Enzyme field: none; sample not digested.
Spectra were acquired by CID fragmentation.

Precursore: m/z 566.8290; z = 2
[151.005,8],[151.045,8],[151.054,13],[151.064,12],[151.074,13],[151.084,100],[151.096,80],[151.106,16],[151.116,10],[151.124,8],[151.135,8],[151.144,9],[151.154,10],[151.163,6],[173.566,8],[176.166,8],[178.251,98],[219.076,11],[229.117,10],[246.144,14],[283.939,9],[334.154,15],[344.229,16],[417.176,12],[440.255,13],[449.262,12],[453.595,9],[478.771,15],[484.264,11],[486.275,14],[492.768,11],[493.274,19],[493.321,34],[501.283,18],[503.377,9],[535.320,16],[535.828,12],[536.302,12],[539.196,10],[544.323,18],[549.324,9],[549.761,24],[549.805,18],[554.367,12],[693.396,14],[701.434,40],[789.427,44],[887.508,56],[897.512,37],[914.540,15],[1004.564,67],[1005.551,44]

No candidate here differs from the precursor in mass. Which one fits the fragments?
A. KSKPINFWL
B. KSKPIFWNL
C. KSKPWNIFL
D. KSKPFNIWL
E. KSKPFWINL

B fits best. Looking at matched b and y ions, we get 5 for A, 8 for B, 4 for C, 4 for D and 6 for E.

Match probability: 99%
Ion assignments: y2-NH3 at 229.117, y2 at 246.144, b3 at 344.229, b8-NH3++ at 492.768, b8++ at 501.283, b5 at 554.367, b6 at 701.434, y6 at 789.427, b7 at 887.508, y8 at 1004.564